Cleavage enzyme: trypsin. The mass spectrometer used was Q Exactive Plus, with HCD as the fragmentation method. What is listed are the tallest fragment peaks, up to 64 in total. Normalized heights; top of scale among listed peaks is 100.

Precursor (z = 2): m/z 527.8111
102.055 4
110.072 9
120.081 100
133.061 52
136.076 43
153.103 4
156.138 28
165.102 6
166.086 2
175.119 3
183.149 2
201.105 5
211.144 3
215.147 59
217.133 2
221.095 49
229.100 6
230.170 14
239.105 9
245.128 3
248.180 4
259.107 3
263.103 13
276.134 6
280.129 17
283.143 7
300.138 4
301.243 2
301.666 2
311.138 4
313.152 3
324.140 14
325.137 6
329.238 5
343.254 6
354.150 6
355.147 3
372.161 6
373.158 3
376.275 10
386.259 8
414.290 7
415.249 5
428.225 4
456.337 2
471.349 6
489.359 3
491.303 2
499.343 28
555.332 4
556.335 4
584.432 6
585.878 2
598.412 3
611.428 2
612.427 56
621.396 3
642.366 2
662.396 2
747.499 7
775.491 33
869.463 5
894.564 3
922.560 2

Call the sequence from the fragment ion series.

The precursor ion (m/z 527.8111, charge 2+) has a neutral mass of 1053.608 Da.

The b ions, taken from the N-terminus, build up from a proton (1.007):
b1 329.238: +328.231 = V with the terminal +229.16
b2 386.259: +57.021 = G
b3 499.343: +113.084 = L/I
b4 612.427: +113.084 = L/I
b5 775.491: +163.064 = Y
b6 922.560: +147.069 = F
Subtract the last b ion from the whole peptide (MH+, less water): 114.04 = N

The matching peptide is (tmt)-VGLLYFN; 1053.606 Da is its calculated mass. These steps cannot tell L from I.

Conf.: fairly confident
Identified fragments:
120.08	imm(F)
133.06	y1
136.08	imm(Y)
230.17	tag ion
263.10	y2-NH3
280.13	y2
283.14	int YF-CO
301.24	a1
311.14	int YF
329.24	b1
386.26	b2
471.35	a3
499.34	b3
584.43	a4
612.43	b4
747.50	a5
775.49	b5
894.56	a6
922.56	b6